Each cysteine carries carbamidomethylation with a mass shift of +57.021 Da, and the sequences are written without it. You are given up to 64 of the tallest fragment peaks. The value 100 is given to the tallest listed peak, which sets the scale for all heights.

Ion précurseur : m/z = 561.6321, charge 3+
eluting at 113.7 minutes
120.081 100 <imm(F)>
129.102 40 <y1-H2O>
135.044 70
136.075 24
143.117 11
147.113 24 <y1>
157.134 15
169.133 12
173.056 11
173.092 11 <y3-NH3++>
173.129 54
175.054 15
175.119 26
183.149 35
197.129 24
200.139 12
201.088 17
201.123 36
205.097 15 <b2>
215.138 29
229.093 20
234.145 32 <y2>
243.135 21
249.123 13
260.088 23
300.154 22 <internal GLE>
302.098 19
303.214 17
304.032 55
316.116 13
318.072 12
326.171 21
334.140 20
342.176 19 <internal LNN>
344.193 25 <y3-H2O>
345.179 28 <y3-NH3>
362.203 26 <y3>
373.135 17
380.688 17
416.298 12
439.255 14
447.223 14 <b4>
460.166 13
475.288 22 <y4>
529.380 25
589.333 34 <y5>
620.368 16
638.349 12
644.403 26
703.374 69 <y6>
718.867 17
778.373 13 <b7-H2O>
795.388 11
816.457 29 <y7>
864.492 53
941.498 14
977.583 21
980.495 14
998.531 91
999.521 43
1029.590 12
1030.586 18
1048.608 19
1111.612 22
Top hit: FGLEFTTALNNIQSK
Estimated confidence: secure, 99%
Chemical formula: C76H119N19O24
Calculated monoisotopic mass: 1681.8675 Da
Precursor mass error: +4.1 ppm
Explained intensity: 32%
Measured neutral mass: 1681.874 Da
Stretches of unproven order: F1-G2, L3-E4, F5-A8

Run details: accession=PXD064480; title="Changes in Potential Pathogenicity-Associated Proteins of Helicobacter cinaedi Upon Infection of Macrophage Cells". In terms of species, the sample is from Helicobacter cinaedi CCUG 18818 = ATCC BAA-847. Sample conditions: strain: ATCC BAA-847. Digested with trypsin. Data were collected on Q Exactive HF.